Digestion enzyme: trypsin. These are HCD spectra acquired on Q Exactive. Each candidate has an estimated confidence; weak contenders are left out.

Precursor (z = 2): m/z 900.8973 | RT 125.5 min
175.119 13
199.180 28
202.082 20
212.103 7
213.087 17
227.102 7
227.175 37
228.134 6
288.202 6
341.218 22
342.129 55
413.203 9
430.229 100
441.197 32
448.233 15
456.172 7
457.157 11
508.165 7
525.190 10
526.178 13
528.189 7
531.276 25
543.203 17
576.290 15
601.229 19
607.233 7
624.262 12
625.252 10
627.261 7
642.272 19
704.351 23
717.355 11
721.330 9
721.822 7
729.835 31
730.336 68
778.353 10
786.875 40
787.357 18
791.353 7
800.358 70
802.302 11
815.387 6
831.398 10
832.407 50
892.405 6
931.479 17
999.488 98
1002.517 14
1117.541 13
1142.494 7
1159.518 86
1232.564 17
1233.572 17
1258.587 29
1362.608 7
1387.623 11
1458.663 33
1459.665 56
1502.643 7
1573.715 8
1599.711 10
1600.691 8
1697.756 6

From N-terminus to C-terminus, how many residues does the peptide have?
It has 16 residues.

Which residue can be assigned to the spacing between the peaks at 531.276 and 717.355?
Observed 186.079, residue mass 186.079, matched to tryptophan (W).

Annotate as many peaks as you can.
430.229 -> y4 | 531.276 -> y5 | 717.355 -> y6 | 831.398 -> y7 | 999.488 -> y9 | 1159.518 -> y10 | 1258.587 -> y11 | 1387.623 -> y12 | 1502.643 -> y13 | 1599.711 -> y14 | 800.358 -> y14++ | 202.082 -> b2 | 543.203 -> b5 | 642.272 -> b6 | 802.302 -> b7 | 413.203 -> y4-NH3 | 1142.494 -> y10-NH3 | 791.353 -> y14-H2O++ | 525.190 -> b5-H2O | 526.178 -> b5-NH3 | 624.262 -> b6-H2O | 212.103 -> int. NP | 213.087 -> int. PD | 342.129 -> int. PDE | 441.197 -> int. PDEV | 456.172 -> int. NPDE | 601.229 -> int. PDEVC(cam)

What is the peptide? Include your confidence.
SNPDEVC(cam)PANWTPGEK
Estimated confidence: almost certain, 99%
Other contenders: -

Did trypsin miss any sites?
None present.

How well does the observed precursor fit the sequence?
The calculated m/z comes out at 900.8965, for an error of +0.9 ppm.

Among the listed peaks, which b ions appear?
b2, b5, b6 and b7.